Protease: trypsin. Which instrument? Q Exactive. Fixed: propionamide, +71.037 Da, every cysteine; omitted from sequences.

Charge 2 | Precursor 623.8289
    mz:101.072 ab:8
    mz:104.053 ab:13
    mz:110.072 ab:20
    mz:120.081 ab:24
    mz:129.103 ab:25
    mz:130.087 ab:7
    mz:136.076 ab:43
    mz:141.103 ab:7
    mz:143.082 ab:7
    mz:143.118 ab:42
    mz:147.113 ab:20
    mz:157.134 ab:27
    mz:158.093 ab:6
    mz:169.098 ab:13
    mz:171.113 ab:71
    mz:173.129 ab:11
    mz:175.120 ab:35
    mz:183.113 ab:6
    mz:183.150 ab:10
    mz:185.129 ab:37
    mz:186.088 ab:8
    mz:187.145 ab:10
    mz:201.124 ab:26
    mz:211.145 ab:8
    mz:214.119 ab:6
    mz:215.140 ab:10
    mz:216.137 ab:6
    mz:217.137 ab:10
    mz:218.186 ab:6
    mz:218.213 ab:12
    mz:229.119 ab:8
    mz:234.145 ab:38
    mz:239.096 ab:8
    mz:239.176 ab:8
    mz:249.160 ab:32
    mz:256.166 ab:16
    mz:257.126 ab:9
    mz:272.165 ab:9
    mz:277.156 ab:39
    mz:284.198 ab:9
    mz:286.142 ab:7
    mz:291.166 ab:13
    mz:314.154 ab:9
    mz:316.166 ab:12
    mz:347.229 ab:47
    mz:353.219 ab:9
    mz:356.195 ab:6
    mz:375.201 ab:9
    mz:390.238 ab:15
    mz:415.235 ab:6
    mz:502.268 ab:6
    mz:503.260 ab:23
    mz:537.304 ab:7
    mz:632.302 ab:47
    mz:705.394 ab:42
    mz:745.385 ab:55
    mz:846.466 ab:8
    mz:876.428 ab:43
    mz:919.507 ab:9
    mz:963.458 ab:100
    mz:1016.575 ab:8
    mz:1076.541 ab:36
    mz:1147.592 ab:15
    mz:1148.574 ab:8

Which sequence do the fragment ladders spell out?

Neutral precursor mass: 1245.643 Da, from m/z 623.8289 at charge 2+.

The y-ion series, read from the C-terminus, with a start of 19.018 (water plus a proton):
y1 175.120: +156.102 = R
y3 375.201: +200.081 = a mass that would fit A + E
y4 503.260: +128.059 = Q
y5 632.302: +129.042 = E
y6 745.385: +113.083 = L/I
y7 876.428: +131.043 = M
y8 963.458: +87.030 = S
y9 1076.541: +113.083 = L/I
y10 1147.592: +71.051 = A
Interval from the last y ion to the full peptide (MH+): 99.06 = V

b ladder, read from the N-terminal end, beginning with a proton (1.007):
b2 171.113: +170.106 = a mass that would fit A + V, or G + L/I
b3 284.198: +113.085 = L/I
b5 502.268: +218.070 = a mass that would fit A + M(+15.99), or M + S

Result: VALSMLEQ[gap 200.081]R, incomplete where a mass is shown. Any L could be I.

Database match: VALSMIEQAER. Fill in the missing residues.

200.081 = AE (calculated 200.080)
Total: 1245.639 Da calculated, 1245.643 Da from the precursor.

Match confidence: 99%
Fragment assignments: 175.120 [y1 +R], 375.201 [y3 +AE], 503.260 [y4 +Q], 632.302 [y5 +E], 745.385 [y6 +I], 876.428 [y7 +M], 963.458 [y8 +S], 1076.541 [y9 +L], 1147.592 [y10 +A], 171.113 [b2 +VA], 284.198 [b3 +L], 502.268 [b5 +SM], 158.093 [y1-NH3], 353.219 [b4-H2O], 143.118 [a2], 173.129 [internal LS-CO], 183.113 [internal LS-H2O], 201.124 [internal LS], 101.072 [Imm-Q], 104.053 [Imm-M]
Likely co-fragmented peptide: IAAANVPAFVSGK (2+, m/z 622.86): 147.113 [y1], 185.129 [b2], 256.166 [b3], 291.166 [y3], 390.238 [y4], 537.304 [y5], 705.394 [y7]